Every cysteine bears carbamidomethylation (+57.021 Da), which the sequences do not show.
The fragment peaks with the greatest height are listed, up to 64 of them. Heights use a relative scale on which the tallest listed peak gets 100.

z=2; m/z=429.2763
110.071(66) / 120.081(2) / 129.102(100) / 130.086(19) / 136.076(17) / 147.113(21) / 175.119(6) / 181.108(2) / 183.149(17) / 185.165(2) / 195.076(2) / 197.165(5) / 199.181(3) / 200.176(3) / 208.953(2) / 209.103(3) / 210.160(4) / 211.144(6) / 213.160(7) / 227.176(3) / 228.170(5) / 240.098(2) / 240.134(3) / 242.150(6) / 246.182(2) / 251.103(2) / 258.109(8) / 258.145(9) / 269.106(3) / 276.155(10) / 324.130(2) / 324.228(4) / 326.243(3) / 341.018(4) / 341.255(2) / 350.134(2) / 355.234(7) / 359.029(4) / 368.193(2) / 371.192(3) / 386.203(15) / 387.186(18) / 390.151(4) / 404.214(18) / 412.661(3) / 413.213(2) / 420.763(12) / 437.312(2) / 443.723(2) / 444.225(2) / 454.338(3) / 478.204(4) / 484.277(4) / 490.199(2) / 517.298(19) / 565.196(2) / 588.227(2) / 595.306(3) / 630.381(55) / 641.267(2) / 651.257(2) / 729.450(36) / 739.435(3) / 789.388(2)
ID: KVLIQEK
Confidence: 0.99
Mods: none
Theoretical neutral mass: 856.5382 Da
Precursor mass error: -0.2 ppm
Protein: Chaperone protein HtpG (htpG, A0A857DKR0)
Location: 298-304
Organism: Dehalobacter restrictus
Observed mass: 856.538 Da
Assignments: y1-H2O = 129.102, y5 = 630.381, y6 = 729.450, y1 = 147.113, y4 = 517.298, y1-NH3 = 130.086, y3-NH3 = 387.186, y3 = 404.214, y3-H2O = 386.203, parent-NH3++ = 420.763, y2 = 276.155, y2-H2O = 258.145, int(QE) = 258.109, int(LIQ) = 355.234, int(VL) = 213.160, b2-NH3 = 211.144, int(IQ) = 242.150, b2 = 228.170, b2-H2O = 210.160, int(LIQE) = 484.277, b3-NH3 = 324.228, int(IQE) = 371.192, b4 = 454.338, int(VLI) = 326.243, int(LI-CO) = 199.181, a2 = 200.176, int(LI) = 227.176, b3 = 341.255, int(VL-CO) = 185.165, int(QE-H2O) = 240.098, b4-NH3 = 437.312

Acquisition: Digestion: trypsin. Measured on Orbitrap Exploris 480 (HCD).